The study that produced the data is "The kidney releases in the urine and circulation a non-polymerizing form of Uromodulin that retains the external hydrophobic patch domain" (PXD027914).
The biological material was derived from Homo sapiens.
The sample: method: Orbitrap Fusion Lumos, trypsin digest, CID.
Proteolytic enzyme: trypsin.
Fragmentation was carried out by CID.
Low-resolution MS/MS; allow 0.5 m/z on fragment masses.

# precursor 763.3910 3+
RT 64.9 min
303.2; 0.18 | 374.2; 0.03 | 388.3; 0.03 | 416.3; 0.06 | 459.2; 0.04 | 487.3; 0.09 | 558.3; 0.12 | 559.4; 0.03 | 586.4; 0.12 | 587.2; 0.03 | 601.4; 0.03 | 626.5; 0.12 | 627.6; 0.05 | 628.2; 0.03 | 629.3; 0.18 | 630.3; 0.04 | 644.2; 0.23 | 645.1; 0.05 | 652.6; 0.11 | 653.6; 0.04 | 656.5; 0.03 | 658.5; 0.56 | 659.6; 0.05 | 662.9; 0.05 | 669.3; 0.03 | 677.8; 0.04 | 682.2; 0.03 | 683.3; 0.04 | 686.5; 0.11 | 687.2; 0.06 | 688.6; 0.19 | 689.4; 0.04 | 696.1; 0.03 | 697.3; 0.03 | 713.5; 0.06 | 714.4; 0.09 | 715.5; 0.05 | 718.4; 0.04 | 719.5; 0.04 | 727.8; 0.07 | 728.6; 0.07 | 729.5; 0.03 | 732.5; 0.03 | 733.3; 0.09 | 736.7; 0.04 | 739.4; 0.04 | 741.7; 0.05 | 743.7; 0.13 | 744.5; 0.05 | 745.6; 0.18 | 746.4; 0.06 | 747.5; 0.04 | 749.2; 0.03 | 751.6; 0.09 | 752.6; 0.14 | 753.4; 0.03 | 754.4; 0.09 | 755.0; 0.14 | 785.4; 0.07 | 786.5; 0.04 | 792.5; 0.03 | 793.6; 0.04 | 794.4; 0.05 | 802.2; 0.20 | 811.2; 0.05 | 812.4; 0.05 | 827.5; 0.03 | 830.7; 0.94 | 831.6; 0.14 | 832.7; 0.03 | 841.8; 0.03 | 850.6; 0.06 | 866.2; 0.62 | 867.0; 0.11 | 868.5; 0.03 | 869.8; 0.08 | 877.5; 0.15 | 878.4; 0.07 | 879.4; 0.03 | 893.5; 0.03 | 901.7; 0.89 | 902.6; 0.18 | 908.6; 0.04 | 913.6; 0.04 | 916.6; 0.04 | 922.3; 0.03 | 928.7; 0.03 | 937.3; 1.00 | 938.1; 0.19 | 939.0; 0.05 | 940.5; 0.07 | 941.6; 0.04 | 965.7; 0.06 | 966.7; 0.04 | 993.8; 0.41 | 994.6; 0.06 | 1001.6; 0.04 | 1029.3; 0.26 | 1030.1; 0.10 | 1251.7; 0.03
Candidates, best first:
  C[Carbamidomethyl]AALAAAGVQPHSLDLSHNSLR	near certain, 99%
Formula: C96H158N32O31S | Calculated monoisotopic mass: 2287.1491 Da | Mass error: +0.9 ppm | Explained intensity: 58% | Bond coverage: 11 of 21 | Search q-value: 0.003 | Protein's organism: Homo sapiens | Neutral mass: 2287.151 Da | Cleavage: one end was not made by the enzyme
Peak identities:
- 303.2: b3+
- 416.3: b4+
- 487.3: b5+
- 558.3: b6+
- 559.4: b6+ 13C
- 626.5: y5+
- 627.6: y5+ 13C
- 629.3: b7+
- 630.3: b7+ 13C
- 658.5: a8+
- 686.5: b8+
- 688.6: y12++
- 713.5: y6+
- 752.6: y13++
- 785.4: b9+
- 786.5: b9+ 13C
- 802.2: y14++
- 830.7: y15++
- 866.2: y16++
- 901.7: y17++
- 913.6: b10+
- 937.3: y18++
- 993.8: y19++
- 1029.3: y20++